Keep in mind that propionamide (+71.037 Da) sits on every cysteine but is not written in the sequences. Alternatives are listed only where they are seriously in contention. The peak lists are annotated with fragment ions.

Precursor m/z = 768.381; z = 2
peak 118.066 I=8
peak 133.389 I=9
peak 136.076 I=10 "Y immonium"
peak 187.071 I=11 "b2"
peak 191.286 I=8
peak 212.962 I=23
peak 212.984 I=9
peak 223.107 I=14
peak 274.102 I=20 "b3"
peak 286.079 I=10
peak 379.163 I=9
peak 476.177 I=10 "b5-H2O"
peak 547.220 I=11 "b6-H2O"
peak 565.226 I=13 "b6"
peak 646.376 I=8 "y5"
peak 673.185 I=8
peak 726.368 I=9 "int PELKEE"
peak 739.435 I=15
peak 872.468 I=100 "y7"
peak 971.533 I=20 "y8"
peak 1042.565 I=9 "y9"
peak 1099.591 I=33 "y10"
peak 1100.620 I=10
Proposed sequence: ADSYGAVPELKEEK (99%)
Modifications: none; Elemental formula: C67H106N16O25; Calculated monoisotopic mass: 1534.7515 Da; Share of listed intensity explained: 67%; Protein: Hydroxysteroid dehydrogenase-like protein 2 (HSDL2, A4FUZ6)

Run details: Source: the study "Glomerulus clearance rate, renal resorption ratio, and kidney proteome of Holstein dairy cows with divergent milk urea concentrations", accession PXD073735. Sample organism: Bos taurus. The sample: strain: German Holstein; material: kidney cortex and medulla; medium: total mixed ration, 15% crude protein. Proteolytic enzyme: trypsin. Instrument used: Q Exactive HF.